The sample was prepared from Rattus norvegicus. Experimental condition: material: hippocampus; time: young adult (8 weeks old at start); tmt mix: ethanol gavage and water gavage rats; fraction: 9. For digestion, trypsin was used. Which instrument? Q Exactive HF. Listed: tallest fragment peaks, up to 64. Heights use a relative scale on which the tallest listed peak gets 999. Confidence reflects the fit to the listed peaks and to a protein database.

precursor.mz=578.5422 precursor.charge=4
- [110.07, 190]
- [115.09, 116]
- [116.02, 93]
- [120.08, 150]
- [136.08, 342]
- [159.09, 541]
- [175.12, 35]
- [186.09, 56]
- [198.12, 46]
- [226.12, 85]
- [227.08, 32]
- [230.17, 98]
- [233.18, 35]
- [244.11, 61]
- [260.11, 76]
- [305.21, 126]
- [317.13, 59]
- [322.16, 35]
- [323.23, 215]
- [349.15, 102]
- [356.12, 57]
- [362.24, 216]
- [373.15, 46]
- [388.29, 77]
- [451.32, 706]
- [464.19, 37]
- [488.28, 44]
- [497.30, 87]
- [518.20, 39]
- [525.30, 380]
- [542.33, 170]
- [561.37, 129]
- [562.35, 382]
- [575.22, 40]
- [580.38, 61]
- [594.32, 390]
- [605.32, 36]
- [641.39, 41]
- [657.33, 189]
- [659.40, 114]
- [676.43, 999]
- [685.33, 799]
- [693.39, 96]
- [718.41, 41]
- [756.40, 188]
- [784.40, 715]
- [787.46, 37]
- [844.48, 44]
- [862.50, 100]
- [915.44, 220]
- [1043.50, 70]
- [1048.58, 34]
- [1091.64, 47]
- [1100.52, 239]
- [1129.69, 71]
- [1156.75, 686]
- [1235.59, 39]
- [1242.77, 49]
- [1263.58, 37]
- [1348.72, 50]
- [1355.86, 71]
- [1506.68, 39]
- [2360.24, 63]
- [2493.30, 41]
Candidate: (+304.21)-GYC(+57.02)VMQGYWGEPQK(+304.21) 99%
Modified residues: a TMTpro tag on the N-terminus, carbamidomethylation on C3 and a TMTpro tag on K14
Molecular formula: C92[13C]14H157N21[15N]4O28S2
Calculated monoisotopic mass: 2310.1422 Da
Mass error: -1.1 ppm
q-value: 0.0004
Fragment ions: 451.32 y1 | 676.43 y3 | 862.50 y5 | 1048.58 y6 | 362.24 b1 | 525.30 b2 | 685.33 b3 | 784.40 b4 | 915.44 b5 | 1043.50 b6 | 1100.52 b7 | 1263.58 b8 | 1506.68 b10 | 561.37 y2-H2O | 562.35 y2-NH3 | 659.40 y3-NH3 | 787.46 y4-H2O | 844.48 y5-H2O | 497.30 a2 | 657.33 a3 | 756.40 a4 | 1235.59 a8 | 186.09 int(QG) | 198.12 int(PQ-CO) | 226.12 int(PQ) | 244.11 int(WG) | 260.11 int(C(+57.02)V) | 317.13 int(MQG) | 349.15 int(QGY) | 373.15 int(WGE) | 464.19 int(GYWG) | 136.08 Imm-Y | 159.09 Imm-W | 305.21 intact tag